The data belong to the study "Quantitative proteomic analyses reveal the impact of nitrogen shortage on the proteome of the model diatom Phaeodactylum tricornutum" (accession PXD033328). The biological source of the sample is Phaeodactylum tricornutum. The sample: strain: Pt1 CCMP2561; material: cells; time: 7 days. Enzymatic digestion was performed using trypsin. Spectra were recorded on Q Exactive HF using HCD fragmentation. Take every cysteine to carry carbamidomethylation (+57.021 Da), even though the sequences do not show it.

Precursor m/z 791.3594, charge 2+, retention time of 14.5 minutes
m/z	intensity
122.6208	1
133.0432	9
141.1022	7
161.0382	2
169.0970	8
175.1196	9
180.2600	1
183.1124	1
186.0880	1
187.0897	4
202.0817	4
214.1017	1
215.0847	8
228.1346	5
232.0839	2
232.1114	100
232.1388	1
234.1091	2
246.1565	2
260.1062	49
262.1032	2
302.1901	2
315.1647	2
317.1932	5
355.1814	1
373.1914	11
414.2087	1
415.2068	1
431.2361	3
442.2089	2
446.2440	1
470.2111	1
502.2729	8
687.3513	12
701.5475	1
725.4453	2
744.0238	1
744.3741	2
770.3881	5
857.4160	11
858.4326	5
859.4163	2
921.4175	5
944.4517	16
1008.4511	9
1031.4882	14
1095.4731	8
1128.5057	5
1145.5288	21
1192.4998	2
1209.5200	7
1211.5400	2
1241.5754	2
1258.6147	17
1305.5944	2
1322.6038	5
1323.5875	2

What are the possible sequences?
1. CVLNSSSM[Oxidation]GQANAAR (0.99)

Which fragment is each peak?
a1	133.0432
y1	175.1196
int GQ	186.0880
int NS	202.0817
int LN	228.1346
a2	232.1114
y2	246.1565
b2	260.1062
int SSS	262.1032
int LNS	315.1647
y3	317.1932
b3-H2O	355.1814
b3	373.1914
y4-NH3	414.2087
y4	431.2361
b4-NH3	470.2111
y5	502.2729
y7	687.3513
y8-CH4SO	770.3881
y9-CH4SO	857.4160
y9	921.4175
y10-CH4SO	944.4517
y10	1008.4511
y11-CH4SO	1031.4882
y11	1095.4731
y12-CH4SO	1145.5288
y12-NH3	1192.4998
y12	1209.5200
y13-CH4SO	1258.6147
y13-NH3	1305.5944
y13	1322.6038